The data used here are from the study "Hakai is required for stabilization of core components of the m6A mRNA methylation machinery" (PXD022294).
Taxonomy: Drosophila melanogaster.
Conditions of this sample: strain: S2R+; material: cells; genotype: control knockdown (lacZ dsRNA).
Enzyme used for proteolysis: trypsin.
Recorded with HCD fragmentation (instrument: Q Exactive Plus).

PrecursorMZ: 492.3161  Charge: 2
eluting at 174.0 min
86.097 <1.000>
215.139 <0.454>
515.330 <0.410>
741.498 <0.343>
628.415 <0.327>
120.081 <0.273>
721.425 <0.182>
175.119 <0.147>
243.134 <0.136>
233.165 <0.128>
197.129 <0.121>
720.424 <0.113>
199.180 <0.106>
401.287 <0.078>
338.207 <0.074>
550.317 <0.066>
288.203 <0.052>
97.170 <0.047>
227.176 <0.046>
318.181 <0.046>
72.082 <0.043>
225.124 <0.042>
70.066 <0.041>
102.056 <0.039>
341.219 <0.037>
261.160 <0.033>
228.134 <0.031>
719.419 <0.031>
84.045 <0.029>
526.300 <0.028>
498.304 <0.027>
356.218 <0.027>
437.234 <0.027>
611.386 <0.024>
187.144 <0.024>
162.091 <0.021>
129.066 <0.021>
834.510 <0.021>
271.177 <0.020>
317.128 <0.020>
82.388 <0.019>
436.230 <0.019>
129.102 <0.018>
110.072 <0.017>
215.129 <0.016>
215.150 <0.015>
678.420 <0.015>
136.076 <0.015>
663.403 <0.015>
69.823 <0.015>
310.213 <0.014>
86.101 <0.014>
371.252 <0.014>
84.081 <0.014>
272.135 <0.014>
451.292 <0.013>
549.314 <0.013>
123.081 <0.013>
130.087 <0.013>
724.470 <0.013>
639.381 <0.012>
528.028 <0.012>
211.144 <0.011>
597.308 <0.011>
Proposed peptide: EILLNLIR [0.99]
Chemical formula: C45H82N12O12 | Calculated mass: 982.6175 Da | Precursor error: +0.1 ppm | Backbone bonds with an ion: 6 of 7 | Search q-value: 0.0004 | Neutral mass: 982.618 Da | Order not shown by the fragments: E1-I2
Explained peaks:
84.045,imm E-H2O
86.097,imm L/I
102.056,a1
175.119,y1
199.180,int. IL-CO
215.139,a2
225.124,b2-H2O
227.176,int. IL
228.134,int. LN
243.134,b2
271.177,y2-NH3
288.203,y2
338.207,b3-H2O
341.219,int. LLN
356.218,b3
371.252,y6²⁺
401.287,y3
451.292,b4-H2O
498.304,y4-NH3
515.330,y4
611.386,y5-NH3
628.415,y5
678.420,b6-H2O
724.470,y6-NH3
741.498,y6